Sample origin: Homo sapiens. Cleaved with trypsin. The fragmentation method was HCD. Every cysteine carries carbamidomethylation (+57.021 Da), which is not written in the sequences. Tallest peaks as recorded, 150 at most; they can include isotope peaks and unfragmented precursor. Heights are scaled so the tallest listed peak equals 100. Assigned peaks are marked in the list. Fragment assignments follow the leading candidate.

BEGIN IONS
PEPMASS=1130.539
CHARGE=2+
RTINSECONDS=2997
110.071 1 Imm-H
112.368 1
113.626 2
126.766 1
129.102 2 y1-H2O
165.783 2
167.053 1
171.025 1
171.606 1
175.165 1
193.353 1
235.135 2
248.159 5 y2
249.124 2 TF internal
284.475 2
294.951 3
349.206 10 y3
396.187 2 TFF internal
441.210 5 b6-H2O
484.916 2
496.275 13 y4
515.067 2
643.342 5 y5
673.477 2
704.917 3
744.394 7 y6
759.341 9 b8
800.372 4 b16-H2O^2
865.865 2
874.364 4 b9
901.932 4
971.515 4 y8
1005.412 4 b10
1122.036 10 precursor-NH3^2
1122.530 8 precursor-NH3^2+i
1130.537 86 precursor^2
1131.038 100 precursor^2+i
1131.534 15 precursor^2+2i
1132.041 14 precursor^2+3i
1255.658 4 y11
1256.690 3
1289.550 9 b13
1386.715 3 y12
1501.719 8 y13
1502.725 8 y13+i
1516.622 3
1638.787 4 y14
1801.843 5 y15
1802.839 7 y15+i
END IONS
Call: SGGGTVYHDMGNINLTFFTTK [confident, 99%]
Formula: C100H150N26O32S
Calculated monoisotopic mass: 2259.0630 Da
Share of listed intensity explained: 90%
Protein's organism: Homo sapiens
Stretches of unproven order: S1-V6, G11-I13, N14-L15, T20-K21